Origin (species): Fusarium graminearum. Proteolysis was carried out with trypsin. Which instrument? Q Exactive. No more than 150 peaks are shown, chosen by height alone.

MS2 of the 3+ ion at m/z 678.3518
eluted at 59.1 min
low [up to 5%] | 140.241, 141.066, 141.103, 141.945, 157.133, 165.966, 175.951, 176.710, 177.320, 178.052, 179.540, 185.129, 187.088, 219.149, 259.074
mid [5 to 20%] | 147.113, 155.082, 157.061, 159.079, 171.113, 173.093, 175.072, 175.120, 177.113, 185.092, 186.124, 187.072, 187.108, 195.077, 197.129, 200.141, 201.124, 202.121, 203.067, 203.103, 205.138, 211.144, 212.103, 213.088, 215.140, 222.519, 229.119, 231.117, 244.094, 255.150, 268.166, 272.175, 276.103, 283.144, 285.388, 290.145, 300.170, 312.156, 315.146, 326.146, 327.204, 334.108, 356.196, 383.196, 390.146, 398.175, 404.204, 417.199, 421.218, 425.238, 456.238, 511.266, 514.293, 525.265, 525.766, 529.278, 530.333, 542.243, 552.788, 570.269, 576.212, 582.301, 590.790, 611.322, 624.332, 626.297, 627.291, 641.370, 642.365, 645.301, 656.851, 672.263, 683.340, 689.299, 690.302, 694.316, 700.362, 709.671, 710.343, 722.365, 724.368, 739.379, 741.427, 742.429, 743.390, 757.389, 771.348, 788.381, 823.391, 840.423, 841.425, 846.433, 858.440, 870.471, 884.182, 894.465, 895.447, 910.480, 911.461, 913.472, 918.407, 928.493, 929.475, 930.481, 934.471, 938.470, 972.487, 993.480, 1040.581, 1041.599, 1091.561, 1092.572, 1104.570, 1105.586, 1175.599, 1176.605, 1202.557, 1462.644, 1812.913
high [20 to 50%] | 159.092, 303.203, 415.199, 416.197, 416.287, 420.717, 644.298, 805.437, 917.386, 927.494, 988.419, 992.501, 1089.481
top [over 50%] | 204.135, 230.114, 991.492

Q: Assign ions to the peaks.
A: 147.11 is y1, 155.08 is internal TA-H2O, 157.13 is internal AL-CO, 159.09 is imm. W, 171.11 is internal LG, 173.09 is internal TA, 185.13 is internal AL, 186.12 is y2-H2O, 187.07 is internal GE, 187.11 is y2-NH3, 197.13 is internal LT-H2O, 201.12 is internal LD-CO, 202.12 is a2, 204.14 is y2, 205.14 is y2 13C, 212.10 is b2-H2O, 213.09 is b2-NH3, 215.14 is internal LT, 229.12 is internal LD, 230.11 is b2, 231.12 is b2 13C, 272.18 is internal WL-CO, 276.10 is internal M(+15.99)Q, 300.17 is internal WL, 303.20 is y3, 315.15 is internal QW, 327.20 is internal NLV, 334.11 is internal GEM(+15.99), 356.20 is internal QNL, 390.15 is internal M(+15.99)QN, 415.20 is internal WLD, 416.20 is b3, 416.29 is y4, 417.20 is b3 13C, 511.27 is b4-H2O, 529.28 is b4, 530.33 is y5, 552.79 is y10²⁺, 626.30 is b5-H2O, 641.37 is y6-NH3, 644.30 is b5, 645.30 is b5 13C, 739.38 is b6-H2O, 741.43 is y7-CH4SO, 742.43 is y7-CH4SO 13C, 757.39 is b6, 805.44 is y7, 840.42 is b7-H2O, 841.43 is b7-H2O 13C, 858.44 is b7, 870.47 is y8-CH4SO, 911.46 is b8-H2O, 927.49 is y9-CH4SO, 928.49 is y9-CH4SO 13C, 929.48 is b8, 930.48 is b8 13C, 934.47 is y8, 991.49 is y9, 992.50 is y9 13C, 1040.58 is y10-CH4SO, 1104.57 is y10, 1175.60 is y11, 1176.61 is y11 13C, 1812.91 is b16-NH3

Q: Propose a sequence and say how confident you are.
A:
#1 TQWLDLTALGEM(+15.99)QNLVGK | 0.99
Probable second peptide in the scan: SDEPGTTEAHLIEMLTAGGFNHDDR, 4+, precursor 679.06. Ions: 175.12 is y1, 203.07 is b2, 290.15 is y2, 917.39 is y8, 988.42 is y9, 1089.48 is y10, 1202.56 is y11, 1462.64 is y13